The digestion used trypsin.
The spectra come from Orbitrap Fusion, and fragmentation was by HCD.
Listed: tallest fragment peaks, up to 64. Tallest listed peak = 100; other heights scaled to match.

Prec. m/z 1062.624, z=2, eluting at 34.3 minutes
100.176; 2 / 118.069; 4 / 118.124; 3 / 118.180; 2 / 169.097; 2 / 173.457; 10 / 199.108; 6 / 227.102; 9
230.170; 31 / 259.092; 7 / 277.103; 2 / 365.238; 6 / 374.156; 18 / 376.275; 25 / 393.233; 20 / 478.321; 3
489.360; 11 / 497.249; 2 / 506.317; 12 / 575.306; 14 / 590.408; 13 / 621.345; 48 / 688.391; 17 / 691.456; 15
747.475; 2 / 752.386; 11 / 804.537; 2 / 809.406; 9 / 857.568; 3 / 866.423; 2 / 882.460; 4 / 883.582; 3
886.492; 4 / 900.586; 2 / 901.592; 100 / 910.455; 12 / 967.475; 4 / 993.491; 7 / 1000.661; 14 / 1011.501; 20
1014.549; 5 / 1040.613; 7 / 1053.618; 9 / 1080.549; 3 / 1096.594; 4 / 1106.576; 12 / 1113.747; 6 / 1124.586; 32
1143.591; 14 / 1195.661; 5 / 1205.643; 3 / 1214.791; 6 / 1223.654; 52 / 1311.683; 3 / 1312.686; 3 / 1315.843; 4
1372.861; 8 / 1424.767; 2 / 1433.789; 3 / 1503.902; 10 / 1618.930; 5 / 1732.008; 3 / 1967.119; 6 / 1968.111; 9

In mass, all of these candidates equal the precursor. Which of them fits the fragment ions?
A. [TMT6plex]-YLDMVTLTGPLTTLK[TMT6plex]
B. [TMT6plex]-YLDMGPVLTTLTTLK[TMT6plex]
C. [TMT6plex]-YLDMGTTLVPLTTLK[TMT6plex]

Candidate C.

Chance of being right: 0.99
Ion assignments: 230.170 is tag ion; 365.238 is a1; 376.275 is y1; 393.233 is b1; 478.321 is a2; 489.360 is y2; 506.317 is b2; 590.408 is y3; 621.345 is b3; 691.456 is y4; 752.386 is b4; 804.537 is y5; 809.406 is b5; 882.460 is a6; 883.582 is y6-H2O; 901.592 is y6; 910.455 is b6; 993.491 is b7-H2O; 1000.661 is y7; 1011.501 is b7; 1053.618 is p-H2O²⁺; 1096.594 is a8; 1106.576 is b8-H2O; 1113.747 is y8; 1124.586 is b8; 1195.661 is a9; 1205.643 is b9-H2O; 1214.791 is y9; 1223.654 is b9; 1315.843 is y10; 1372.861 is y11; 1433.789 is b11; 1503.902 is y12; 1618.930 is y13; 1732.008 is y14